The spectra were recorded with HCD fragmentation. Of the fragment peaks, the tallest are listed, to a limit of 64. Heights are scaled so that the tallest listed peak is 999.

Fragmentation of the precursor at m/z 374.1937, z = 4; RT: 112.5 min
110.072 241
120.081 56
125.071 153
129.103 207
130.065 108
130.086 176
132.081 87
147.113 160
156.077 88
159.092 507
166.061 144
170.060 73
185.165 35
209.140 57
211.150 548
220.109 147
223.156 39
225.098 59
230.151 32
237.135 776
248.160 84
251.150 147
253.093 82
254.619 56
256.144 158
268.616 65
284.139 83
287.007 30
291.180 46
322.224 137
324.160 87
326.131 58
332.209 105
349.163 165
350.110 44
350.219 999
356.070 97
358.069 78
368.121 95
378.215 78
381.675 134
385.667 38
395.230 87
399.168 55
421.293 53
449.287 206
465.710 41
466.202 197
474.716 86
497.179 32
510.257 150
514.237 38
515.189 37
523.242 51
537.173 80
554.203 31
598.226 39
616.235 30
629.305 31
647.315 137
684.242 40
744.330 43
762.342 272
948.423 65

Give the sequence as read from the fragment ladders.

Precursor neutral mass is 1492.746 Da (m/z 374.1937, charge state 4+).

y ladder as read from the C-terminus, with water plus a proton (19.018) as the base:
y1 147.113: +128.095 = K
y2 248.160: +101.047 = T
y3 395.230: +147.070 = F
y4 510.257: +115.027 = D
y5 647.315: +137.058 = H
y6 762.342: +115.027 = possibly D
y7 948.423: +186.081 = W
Beyond the last y ion, up to the whole peptide (MH+): 545.33 = an unread stretch

With a proton (1.007) as the starting point, the b ladder from the N-terminus reads:
b2 237.135: +236.128 = tentatively H + V, order unknown
b3 350.219: +113.084 = L/I
b4 449.287: +99.068 = V

Across the two ladders, b 449.287 to the complement of y 948.423: 97.05 = P

Together the steps give <236.128>LVPW<115.027>HDFTK, with each open stretch written as its mass. Leu and Ile weigh the same, so both are written L.

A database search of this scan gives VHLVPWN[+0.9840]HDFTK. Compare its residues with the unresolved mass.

236.128: VH, 236.127 by calculation
115.027: N[+0.9840], 115.027 by calculation
Total: 1492.746 Da calculated, 1492.746 Da from the precursor.

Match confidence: 0.99
Fragment matches: 350.219: b3 | 237.135: b2 | 159.092: imm. W | 762.342: y6 | 110.072: imm. H | 129.103: y1-H2O | 449.287: b4 | 466.202: y7-NH3^2 | 130.086: y1-NH3 | 349.163: y8^3 | 147.113: y1 | 256.144: int PW-CO | 510.257: y4 | 251.150: int HL | 322.224: a3 | 647.315: y5 | 381.675: y6^2 | 332.209: b3-H2O | 368.121: int N[+0.9840]HD | 324.160: y5^2 | 395.230: y3 | 474.716: y7^2 | 248.160: y2 | 284.139: int PW | 253.093: int N[+0.9840]H | 948.423: y7 | 225.098: int N[+0.9840]H-CO | 209.140: a2 | 120.081: imm. F | 399.168: int PWN[+0.9840] | 421.293: a4 | 523.242: y8^2 | 744.330: y6-H2O | 465.710: y7-H2O^2 | 223.156: int HL-CO | 514.237: y8-H2O^2 | 515.189: int N[+0.9840]HDF | 230.151: y2-H2O | 554.203: int WN[+0.9840]HD